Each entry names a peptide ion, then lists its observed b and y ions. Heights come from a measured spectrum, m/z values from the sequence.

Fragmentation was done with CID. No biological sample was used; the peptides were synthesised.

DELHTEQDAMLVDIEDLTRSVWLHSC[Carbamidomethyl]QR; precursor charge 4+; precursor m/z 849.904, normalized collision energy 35
245.077 1 b2
329.492 2 y7³⁺
344.153 6 y5²⁺
358.161 3 b3
400.695 3 y6²⁺
427.188 1 b7²⁺
463.208 5 y3
484.701 2 b8²⁺
493.735 6 y7²⁺
495.220 9 b4
514.937 5 y12³⁺
520.220 7 b9²⁺
543.269 2 y8²⁺
550.240 20 y4
553.279 3 y13³⁺
585.740 12 b10²⁺
586.785 5 y9²⁺
596.267 9 b5
633.988 17 y15³⁺
642.282 15 b11²⁺
664.836 6 y10²⁺
672.330 6 y16³⁺
687.299 36 y5
691.816 4 b12²⁺
705.353 20 y17³⁺
715.359 9 y11²⁺
725.310 8 b6
743.048 16 y18³⁺
749.330 7 b13²⁺
771.362 3 b20³⁺
771.902 16 y12²⁺
786.728 13 y19³⁺
800.383 20 y6
804.385 7 b21³⁺
805.872 6 b14²⁺
810.407 13 y20³⁺
829.415 30 y13²⁺
853.369 1 b7
866.411 8 b22³⁺
870.393 2 b15²⁺
891.435 12 y22³⁺
893.936 43 y14²⁺
904.106 12 b23³⁺
927.907 6 b16²⁺
934.450 12 y23³⁺
949.792 8 b24³⁺
950.478 43 y15²⁺
968.396 46 b8
978.803 12 b25³⁺
984.449 6 b17²⁺
986.463 21 y7
1007.992 100 y16²⁺
1013.819 9 y25³⁺
1034.973 8 b18²⁺
1039.433 24 b9
1051.513 5 y26³⁺
1057.526 64 y17²⁺
1074.833 7 b27³⁺
1085.531 6 y8
1094.527 6 y27³⁺
1113.023 5 b19²⁺
1114.068 31 y18²⁺
1156.539 4 b20²⁺
1170.473 31 b10
1172.563 7 y9
1179.588 14 y19²⁺
1206.073 6 b21²⁺
1215.107 7 y20²⁺
1283.557 9 b11
1299.113 15 b22²⁺
1328.664 3 y10
1336.650 2 y22²⁺
1355.655 9 b23²⁺
1382.626 2 b12
1497.653 2 b13
1854.806 1 b16

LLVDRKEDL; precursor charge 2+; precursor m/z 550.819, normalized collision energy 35
227.175 14 b2
247.129 1 y2
326.244 1 b3
330.687 3 y5²⁺
376.171 1 y3
388.201 1 y6²⁺
427.758 19 b7²⁺
437.735 42 y7²⁺
441.271 10 b4
485.272 60 b8²⁺
494.277 100 y8²⁺
504.266 4 y4
597.372 3 b5
660.367 25 y5
725.467 16 b6
775.394 18 y6
854.509 5 b7
874.463 45 y7
987.547 4 y8

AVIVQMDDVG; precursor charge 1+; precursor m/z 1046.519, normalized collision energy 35
511.324 2 b5
642.364 4 b6
664.261 3 y6
757.391 4 b7
763.329 3 y7
872.418 22 b8
971.487 100 b9

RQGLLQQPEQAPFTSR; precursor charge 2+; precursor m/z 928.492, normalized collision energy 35
363.199 3 y3
455.272 6 b4
568.357 8 b5
589.817 19 b10²⁺
607.320 33 y5
625.336 6 b11²⁺
678.357 17 y6
696.415 28 b6
797.920 6 b14²⁺
806.416 69 y7
824.474 67 b7
841.436 6 b15²⁺
850.442 6 y15²⁺
921.526 6 b8
935.458 3 y8
1032.511 75 y9
1050.569 86 b9
1160.569 14 y10
1178.628 36 b10
1249.665 100 b11
1288.628 11 y11
1401.712 11 y12
1493.786 11 b13
1514.796 6 y13
1571.818 22 y14
1594.834 3 b14
1681.866 19 b15
1699.876 28 y15

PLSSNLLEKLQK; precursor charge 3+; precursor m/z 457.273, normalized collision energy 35
147.113 2 y1
211.144 7 b2
258.679 2 y4²⁺
298.176 1 b3
379.742 3 y6²⁺
388.255 3 y3
436.284 1 y7²⁺
499.251 7 b5
516.350 5 y4
536.822 3 y9²⁺
580.338 100 y10²⁺
612.335 15 b6
636.880 31 y11²⁺
645.393 16 y5
758.477 6 y6
854.462 2 b8

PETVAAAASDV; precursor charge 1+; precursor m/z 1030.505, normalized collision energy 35
328.150 12 b3
391.182 2 y4
427.219 21 b4
462.219 2 y5
498.256 42 b5
533.257 14 y6
569.293 72 b6
604.294 24 y7
640.330 100 b7
703.362 7 y8
711.367 2 b8
798.399 3 b9
804.410 9 y9
913.426 68 b10

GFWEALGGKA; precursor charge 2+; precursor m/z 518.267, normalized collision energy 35
205.097 8 b2
218.150 5 y2
275.171 6 y3
332.193 41 y4
391.176 13 b3
416.222 32 y8²⁺
445.277 19 y5
473.743 65 b9²⁺
489.756 12 y9²⁺
591.256 26 b5
645.357 21 y7
704.340 100 b6
761.362 12 b7
818.383 14 b8
831.436 28 y8
946.478 32 b9